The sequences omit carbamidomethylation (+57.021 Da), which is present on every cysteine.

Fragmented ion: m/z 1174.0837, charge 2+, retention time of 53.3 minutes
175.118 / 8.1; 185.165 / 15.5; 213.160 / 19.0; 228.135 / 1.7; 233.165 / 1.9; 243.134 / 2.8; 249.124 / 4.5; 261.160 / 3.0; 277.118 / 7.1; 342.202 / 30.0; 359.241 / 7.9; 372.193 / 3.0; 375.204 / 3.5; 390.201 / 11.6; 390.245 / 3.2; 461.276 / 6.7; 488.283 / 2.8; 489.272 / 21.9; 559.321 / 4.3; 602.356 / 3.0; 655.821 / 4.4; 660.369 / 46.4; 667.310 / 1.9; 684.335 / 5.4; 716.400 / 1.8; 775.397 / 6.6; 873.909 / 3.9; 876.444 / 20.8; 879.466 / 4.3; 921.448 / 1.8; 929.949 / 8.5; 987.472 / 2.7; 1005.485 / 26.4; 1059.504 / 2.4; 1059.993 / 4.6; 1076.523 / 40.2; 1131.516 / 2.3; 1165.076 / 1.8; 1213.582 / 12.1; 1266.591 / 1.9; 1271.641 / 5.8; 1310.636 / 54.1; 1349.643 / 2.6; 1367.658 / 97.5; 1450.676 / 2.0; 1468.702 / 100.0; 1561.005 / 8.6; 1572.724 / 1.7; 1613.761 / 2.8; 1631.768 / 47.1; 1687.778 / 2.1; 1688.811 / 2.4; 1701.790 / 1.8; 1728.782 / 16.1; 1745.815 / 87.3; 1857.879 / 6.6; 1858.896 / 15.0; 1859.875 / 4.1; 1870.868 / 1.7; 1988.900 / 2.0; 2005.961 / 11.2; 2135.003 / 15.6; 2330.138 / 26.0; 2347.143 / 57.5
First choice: VIEFINYTGPHAETDTAEAIR (firm)
Formula: C104H159N27O35; Precursor error: +1.6 ppm; Backbone bonds with an ion: 18 of 20; Residues the ladder does not order: V1-I2, A19-I20
Peak annotations: y1 at 175.118 | a2 at 185.165 | b2 at 213.160 | int. IN at 228.135 | int. FI-28 at 233.165 | int. IE at 243.134 | int. EF-28 at 249.124 | int. FI at 261.160 | int. EF at 277.118 | b3 at 342.202 | y3 at 359.241 | int. IEF-18 at 372.193 | int. FIN at 375.204 | int. IEF at 390.201 | a4 at 461.276 | y4 at 488.283 | b4 at 489.272 | y5 at 559.321 | b5 at 602.356 | y12(2+) at 655.821 | y6 at 660.369 | y13(2+) at 684.335 | b6 at 716.400 | y7 at 775.397 | y8 at 876.444 | b7 at 879.466 | b17-18(2+) at 921.448 | y17(2+) at 929.949 | y9-18 at 987.472 | y9 at 1005.485 | y10-17 at 1059.504 | y10 at 1076.523 | p-18(2+) at 1165.076 | y11 at 1213.582 | b11 at 1271.641 | y12 at 1310.636 | y13-18 at 1349.643 | y13 at 1367.658 | y14 at 1468.702 | y15-18 at 1613.761 | y15 at 1631.768 | y16-17 at 1728.782 | y16 at 1745.815 | y17 at 1858.896 | b17 at 1859.875 | y18 at 2005.961 | y19 at 2135.003

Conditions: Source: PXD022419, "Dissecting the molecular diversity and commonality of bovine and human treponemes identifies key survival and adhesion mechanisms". Protease used: trypsin. Which instrument? Q Exactive.